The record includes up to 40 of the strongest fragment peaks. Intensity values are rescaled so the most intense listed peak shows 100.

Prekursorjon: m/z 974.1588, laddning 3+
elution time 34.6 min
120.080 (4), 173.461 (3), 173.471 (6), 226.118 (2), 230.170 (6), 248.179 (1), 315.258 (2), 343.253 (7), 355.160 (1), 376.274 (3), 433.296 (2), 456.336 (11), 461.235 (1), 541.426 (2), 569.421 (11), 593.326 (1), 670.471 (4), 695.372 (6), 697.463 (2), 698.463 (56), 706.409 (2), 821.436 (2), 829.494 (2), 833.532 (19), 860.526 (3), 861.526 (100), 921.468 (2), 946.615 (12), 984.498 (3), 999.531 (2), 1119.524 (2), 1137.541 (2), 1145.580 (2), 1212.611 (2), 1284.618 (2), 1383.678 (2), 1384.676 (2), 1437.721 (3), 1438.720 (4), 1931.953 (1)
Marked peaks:
376.274 y1
433.296 y2
593.326 y3
706.409 y4
821.436 y5
984.498 y6
1212.611 y8
1437.721 y10
695.372 b4
921.468 b6
1137.541 b8
1284.618 b9
1383.678 b10
1119.524 b8-H2O
120.080 immonium F
230.170 tag ion
1384.676 b10 13C
1438.720 y10 13C
Likeliest peptide: [TMT6plex]-FGFNPEESFVVPQEVYDLC[Carbamidomethyl]GK[TMT6plex] at M+1
Assignment confidence: 90%
PTMs: a TMT 6/10/11-plex tag on the N-terminus, carbamidomethylation on C19 and a TMT 6/10/11-plex tag on K21; Calculated mass: 2918.4566 Da; Matched intensity: 16%; Bonds covered: 13 of 20; Measured neutral mass: 2919.455 Da (M+1 peak)

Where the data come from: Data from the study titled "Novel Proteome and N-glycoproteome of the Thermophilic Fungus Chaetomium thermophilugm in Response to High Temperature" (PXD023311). The origin of the sample is Thermochaetoides thermophila. Experimental condition: strain: CGMCC 3.17990; material: mycelium; medium: CCM medium; time: 3 days growth; temperature: 30, 50 and 55 °C mixed in one TMT set; fraction: 3. The digestion used trypsin. MS instrument: Q Exactive Plus | fragmentation: HCD.